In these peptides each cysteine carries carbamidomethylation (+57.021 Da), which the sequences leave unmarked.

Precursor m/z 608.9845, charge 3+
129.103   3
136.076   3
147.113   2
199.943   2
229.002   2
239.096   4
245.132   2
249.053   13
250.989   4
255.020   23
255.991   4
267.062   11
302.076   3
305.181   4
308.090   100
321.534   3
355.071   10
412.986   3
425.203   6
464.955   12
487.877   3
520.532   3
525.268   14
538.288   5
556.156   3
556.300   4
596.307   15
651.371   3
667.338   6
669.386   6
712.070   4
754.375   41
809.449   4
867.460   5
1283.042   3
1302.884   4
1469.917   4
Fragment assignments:
* 129.103 = y1-H2O
* 136.076 = immonium Y
* 147.113 = y1
* 305.181 = y3
* 425.203 = b4-H2O
* 525.268 = y5
* 538.288 = b5-H2O
* 556.300 = b5
* 596.307 = y6
* 651.371 = b6-H2O
* 667.338 = y7
* 669.386 = b6
* 754.375 = y8
* 867.460 = y9
Best hit: EALELIMSAISAAGYTGK [99%]
Mods: none | Elemental formula: C80H133N19O27S | Calculated mass: 1823.9339 Da | Mass error: -1.2 ppm | Intensity explained: 34% | Bonds covered: 9 of 17 | Protein match: Enolase (A0A4D5RG18) | Residues the ladder does not order: E1-L5, M7-A9, G14-Y15, T16-G17

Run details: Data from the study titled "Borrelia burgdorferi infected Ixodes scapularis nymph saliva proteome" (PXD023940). The sample: organism: Ixodes scapularis; material: saliva. The proteins had been digested by trypsin. The mass spectrometer was Q Exactive.